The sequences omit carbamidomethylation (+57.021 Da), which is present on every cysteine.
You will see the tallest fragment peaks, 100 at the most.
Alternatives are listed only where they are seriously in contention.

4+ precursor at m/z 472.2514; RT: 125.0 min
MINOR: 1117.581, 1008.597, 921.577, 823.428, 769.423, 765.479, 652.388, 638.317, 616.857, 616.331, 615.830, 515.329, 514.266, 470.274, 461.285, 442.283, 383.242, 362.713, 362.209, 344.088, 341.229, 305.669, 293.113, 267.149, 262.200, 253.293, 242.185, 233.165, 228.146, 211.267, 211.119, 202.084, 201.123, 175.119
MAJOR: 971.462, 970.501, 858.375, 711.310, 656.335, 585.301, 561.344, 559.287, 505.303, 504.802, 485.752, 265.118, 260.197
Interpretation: ARLEDALFFYREDLK [firm]
Mods: none
Molecular formula: C87H132N22O25
Monoisotopic mass: 1884.9734 Da
Backbone bonds with an ion: 9 of 14
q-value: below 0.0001
Protein: Glycine--tRNA ligase beta subunit (glyS, O67898)
Location: 316-330
Matched peaks: 211.119 b2-NH3, 228.146 b2, 242.185 y2-H2O, 260.197 y2, 341.229 b3, 470.274 b4, 485.752 y7 2+, 514.266 int(RLED), 559.287 y8 2+, 585.301 b5, 615.830 y9 2+, 616.331 y9 2+ isotope, 656.335 b6, 769.423 b7, 823.428 y6, 970.501 y7, 1117.581 y8

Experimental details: Source species: Aquifex aeolicus. Experimental condition: strain: VF5; material: cells; medium: SME mineral medium with H2/CO2 and thiosulfate; time: late exponential phase; extract: soluble fraction. Digestion was done with trypsin. Fragment spectra were generated by HCD and measured on Q Exactive.